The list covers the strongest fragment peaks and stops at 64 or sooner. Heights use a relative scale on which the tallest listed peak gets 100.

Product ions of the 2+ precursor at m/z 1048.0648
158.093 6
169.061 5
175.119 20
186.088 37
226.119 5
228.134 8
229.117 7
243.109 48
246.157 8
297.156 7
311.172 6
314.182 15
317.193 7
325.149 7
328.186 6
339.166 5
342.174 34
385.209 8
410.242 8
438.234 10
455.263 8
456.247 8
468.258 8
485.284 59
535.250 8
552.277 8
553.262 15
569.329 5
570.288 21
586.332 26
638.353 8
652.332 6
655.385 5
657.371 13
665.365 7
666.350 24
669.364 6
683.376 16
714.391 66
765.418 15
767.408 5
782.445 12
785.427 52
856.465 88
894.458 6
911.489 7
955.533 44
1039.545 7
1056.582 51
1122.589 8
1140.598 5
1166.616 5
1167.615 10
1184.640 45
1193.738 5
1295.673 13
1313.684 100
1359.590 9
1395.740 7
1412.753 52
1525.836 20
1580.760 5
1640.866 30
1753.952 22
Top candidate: NAGVLDLVEQTVAAGATPAAAR
Estimated probability: 99%
Mods: none; Monoisotopic mass: 2094.1069 Da; Precursor mass error: +3.9 ppm; Share of listed intensity explained: 91%; Cleavages seen: 19 of 21; Organism: Frankia alni; Residues whose order the peaks leave open: N1-A2, P18-A19
Peak labels: 158.09 [a(2)]; 169.06 [b(2)-NH3]; 175.12 [y(1)]; 186.09 [b(2)]; 228.13 [internal AGV]; 229.12 [internal LD]; 243.11 [b(3)]; 246.16 [y(2)]; 311.17 [internal PAAA]; 314.18 [a(4)]; 317.19 [y(3)]; 325.15 [b(4)-NH3]; 328.19 [internal VLD]; 342.17 [b(4)]; 385.21 [internal GVLD]; 438.23 [b(5)-NH3]; 455.26 [b(5)]; 468.26 [y(5)-NH3]; 485.28 [y(5)]; 552.28 [b(6)-H2O]; 553.26 [b(6)-NH3]; 570.29 [b(6)]; 586.33 [y(6)]; 657.37 [y(7)]; 665.37 [b(7)-H2O]; 666.35 [b(7)-NH3]; 683.38 [b(7)]; 714.39 [y(8)]; 765.42 [b(8)-NH3]; 782.45 [b(8)]; 785.43 [y(9)]; 856.47 [y(10)]; 894.46 [b(9)-NH3]; 911.49 [b(9)]; 955.53 [y(11)]; 1039.55 [b(10)]; 1056.58 [y(12)]; 1122.59 [b(11)-H2O]; 1140.60 [b(11)]; 1167.62 [y(13)-NH3]; 1184.64 [y(13)]; 1295.67 [y(14)-H2O]; 1313.68 [y(14)]; 1412.75 [y(15)]; 1525.84 [y(16)]; 1640.87 [y(17)]; 1753.95 [y(18)]

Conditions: The origin of the sample is Frankia alni ACN14a. Sample details: strain: ACN14a. Peptides were generated by digestion with trypsin. Spectra from Q Exactive.